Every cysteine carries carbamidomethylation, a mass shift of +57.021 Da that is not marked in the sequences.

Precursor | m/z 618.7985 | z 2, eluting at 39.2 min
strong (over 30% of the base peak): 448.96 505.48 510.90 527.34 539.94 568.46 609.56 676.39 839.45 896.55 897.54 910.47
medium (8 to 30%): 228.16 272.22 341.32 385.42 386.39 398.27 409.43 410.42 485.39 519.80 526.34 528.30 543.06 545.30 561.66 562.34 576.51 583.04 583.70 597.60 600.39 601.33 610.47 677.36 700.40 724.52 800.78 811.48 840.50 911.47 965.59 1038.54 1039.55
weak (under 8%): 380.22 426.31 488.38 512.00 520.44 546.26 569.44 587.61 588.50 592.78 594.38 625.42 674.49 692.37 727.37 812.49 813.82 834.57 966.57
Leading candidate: TPQAYMCLPR
Est. probability: 99%
Elemental formula: C53H85N15O15S2
Calculated monoisotopic mass: 1235.5791 Da
Precursor error: +2.7 ppm
Taxon: Mus musculus
Observed mass: 1235.582 Da
Residues whose order the peaks leave open: P9-R10
Fragment assignments: y2 = 272.22 | b4-H2O = 380.22 | y3 = 385.42 | b4 = 398.27 | y8^2 = 519.80 | y4-H2O = 527.34 | y4 = 545.30 | y4 13C = 546.26 | y9^2 = 568.46 | precursor-H2O^2 = 609.56 | b6-H2O = 674.49 | y5 = 676.39 | y5 13C = 677.36 | b6 = 692.37 | y6 = 839.45 | y6 13C = 840.50 | y7 = 910.47 | y7 13C = 911.47 | b8 = 965.59 | b8 13C = 966.57 | y8 = 1038.54 | y8 13C = 1039.55

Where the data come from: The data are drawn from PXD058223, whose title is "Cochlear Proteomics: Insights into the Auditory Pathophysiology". The origin of the sample is Mus musculus. Cochlear proteomes of adult mice with normal hearing and with noise-induced hearing loss (after 130 dB SPL white noise) were compared, with neonatal mice as a third group. The aim was to find proteins and pathways linked to hearing loss and regeneration. Protein digestion was performed with trypsin. The instrument was LTQ Orbitrap Velos, and the fragmentation method was CID. Fragments were measured at unit resolution, so match them within 0.5 m/z.